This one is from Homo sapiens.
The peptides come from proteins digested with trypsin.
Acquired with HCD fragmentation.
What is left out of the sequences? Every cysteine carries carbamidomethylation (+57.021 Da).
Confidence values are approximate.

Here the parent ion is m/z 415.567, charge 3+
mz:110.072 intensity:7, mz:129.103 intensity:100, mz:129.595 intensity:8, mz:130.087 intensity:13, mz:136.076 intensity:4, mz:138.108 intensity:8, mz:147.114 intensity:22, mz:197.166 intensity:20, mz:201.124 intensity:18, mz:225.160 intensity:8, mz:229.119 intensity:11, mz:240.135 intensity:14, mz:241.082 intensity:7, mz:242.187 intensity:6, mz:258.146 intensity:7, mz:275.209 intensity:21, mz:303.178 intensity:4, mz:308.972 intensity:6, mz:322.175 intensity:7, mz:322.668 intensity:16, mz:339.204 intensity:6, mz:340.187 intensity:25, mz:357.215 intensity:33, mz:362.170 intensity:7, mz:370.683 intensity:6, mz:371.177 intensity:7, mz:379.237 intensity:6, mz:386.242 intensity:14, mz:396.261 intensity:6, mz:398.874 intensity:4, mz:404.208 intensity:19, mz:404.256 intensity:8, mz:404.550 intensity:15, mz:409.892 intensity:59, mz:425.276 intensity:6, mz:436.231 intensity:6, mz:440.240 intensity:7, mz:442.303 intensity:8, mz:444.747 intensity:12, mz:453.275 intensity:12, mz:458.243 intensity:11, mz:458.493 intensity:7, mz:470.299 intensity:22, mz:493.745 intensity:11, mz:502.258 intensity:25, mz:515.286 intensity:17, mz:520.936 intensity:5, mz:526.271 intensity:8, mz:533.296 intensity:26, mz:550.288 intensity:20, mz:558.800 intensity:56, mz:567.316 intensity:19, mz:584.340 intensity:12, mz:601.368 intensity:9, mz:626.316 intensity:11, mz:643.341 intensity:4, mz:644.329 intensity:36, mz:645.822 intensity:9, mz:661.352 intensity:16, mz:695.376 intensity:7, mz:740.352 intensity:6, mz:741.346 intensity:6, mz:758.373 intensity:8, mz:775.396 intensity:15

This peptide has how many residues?
Peptide length = 10 residues.

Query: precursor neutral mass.
Mass (neutral) 1243.679 Da, computed as (m/z − 1.00728) × 3.

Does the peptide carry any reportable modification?
No modification to report.

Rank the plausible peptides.
KLDLNQEEKK
P(correct): 99%

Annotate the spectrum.
129.10 y1-H2O, 129.60 y2-NH3^2+, 130.09 y1-NH3, 138.11 y2^2+, 147.11 y1, 201.12 internal LD-CO, 225.16 b2-NH3, 229.12 internal LD, 242.19 b2, 258.15 y4-H2O^2+, 275.21 y2, 322.18 y5-H2O^2+, 322.67 y5-NH3^2+, 339.20 b3-H2O, 340.19 b3-NH3, 357.22 b3, 386.24 y3-H2O, 404.26 y3, 409.89 precursor-NH3^3+, 436.23 y7-NH3^2+, 442.30 a4, 444.75 y7^2+, 453.28 b4-NH3, 470.30 b4, 493.75 y8-NH3^2+, 502.26 y8^2+, 515.29 y4-H2O, 533.30 y4, 550.29 y9-NH3^2+, 558.80 y9^2+, 567.32 b5-NH3, 584.34 b5, 643.34 y5-H2O, 644.33 y5-NH3, 661.35 y5, 695.38 b6-NH3, 758.37 y6-NH3, 775.40 y6